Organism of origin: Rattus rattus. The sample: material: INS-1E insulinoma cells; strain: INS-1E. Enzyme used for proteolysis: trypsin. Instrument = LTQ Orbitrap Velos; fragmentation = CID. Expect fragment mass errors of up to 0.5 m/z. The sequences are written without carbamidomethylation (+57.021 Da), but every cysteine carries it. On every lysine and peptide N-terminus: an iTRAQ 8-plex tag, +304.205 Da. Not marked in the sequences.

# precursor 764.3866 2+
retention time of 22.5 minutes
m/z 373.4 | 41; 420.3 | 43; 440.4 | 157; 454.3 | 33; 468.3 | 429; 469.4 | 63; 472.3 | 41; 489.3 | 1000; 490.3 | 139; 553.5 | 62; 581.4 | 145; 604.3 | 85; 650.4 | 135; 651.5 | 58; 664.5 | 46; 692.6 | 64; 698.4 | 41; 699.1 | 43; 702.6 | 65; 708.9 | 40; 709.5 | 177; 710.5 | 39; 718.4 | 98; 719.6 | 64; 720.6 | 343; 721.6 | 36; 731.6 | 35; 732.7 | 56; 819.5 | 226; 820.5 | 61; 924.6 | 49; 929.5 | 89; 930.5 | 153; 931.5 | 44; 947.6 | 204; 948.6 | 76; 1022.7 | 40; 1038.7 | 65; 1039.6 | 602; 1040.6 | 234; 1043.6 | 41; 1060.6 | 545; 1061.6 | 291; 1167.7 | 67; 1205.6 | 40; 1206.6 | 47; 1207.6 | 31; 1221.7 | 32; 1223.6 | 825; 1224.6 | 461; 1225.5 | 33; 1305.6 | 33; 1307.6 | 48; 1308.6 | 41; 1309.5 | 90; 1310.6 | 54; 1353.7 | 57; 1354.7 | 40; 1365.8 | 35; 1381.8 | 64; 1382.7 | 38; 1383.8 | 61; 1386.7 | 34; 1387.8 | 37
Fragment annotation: 440.4 a1, 468.3 b1, 469.4 b1 isotope, 472.3 y5-NH3, 489.3 y5, 490.3 y5 isotope, 553.5 a2, 581.4 b2, 604.3 y6, 692.6 b3-NH3, 709.5 b3, 710.5 b3 isotope, 718.4 y7, 819.5 y8, 820.5 y8 isotope, 924.6 b5, 929.5 y9-H2O, 930.5 y9-NH3, 931.5 y9-NH3 isotope, 947.6 y9, 948.6 y9 isotope, 1022.7 b6-NH3, 1039.6 b6, 1040.6 b6 isotope, 1043.6 y10-NH3, 1060.6 y10, 1061.6 y10 isotope, 1167.7 b8, 1206.6 b9-H2O, 1353.7 b10, 1354.7 b10 isotope
Hits:
  YLQTNDGAGER | very high
Modifications: only the fixed ones; Elemental formula: C57[13C]7H102N19[15N]O23; Bond coverage: 8 of 10; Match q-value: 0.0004; Precursor neutral mass: 1526.759 Da; Stretches of unproven order: G7-A8, G9-E10